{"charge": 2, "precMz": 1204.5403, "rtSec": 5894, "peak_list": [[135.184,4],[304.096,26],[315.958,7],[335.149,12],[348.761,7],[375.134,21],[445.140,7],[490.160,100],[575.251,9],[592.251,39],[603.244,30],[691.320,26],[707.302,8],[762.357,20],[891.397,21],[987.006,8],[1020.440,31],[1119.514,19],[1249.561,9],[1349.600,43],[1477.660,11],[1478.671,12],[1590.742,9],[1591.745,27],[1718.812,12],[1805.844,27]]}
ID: [Carbamidomethyl]-MDADLSQLQTEVEEAVQEC[Carbamidomethyl]R (70%)
Observed mass: 2407.066 Da
Interpreted peaks: y(2) (335.149); y(4) (592.251); y(5) (691.320); y(6) (762.357); y(7) (891.397); y(8) (1020.440); y(9) (1119.514); y(11) (1349.600); y(12) (1477.660); y(13) (1590.742); y(14) (1718.812); y(15) (1805.844); b(2) (304.096); b(3) (375.134); b(4) (490.160); b(5) (603.244); a(5) (575.251); y(12) M+1 (1478.671)

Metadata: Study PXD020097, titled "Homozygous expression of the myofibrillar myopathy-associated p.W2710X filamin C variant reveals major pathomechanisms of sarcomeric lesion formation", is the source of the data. Organism: Mus musculus. Sample details: material: soleus muscle fiber sarcoplasm, laser-microdissected; extract: tryptic digest. Proteins were proteolysed with trypsin. Instrument used: Q Exactive.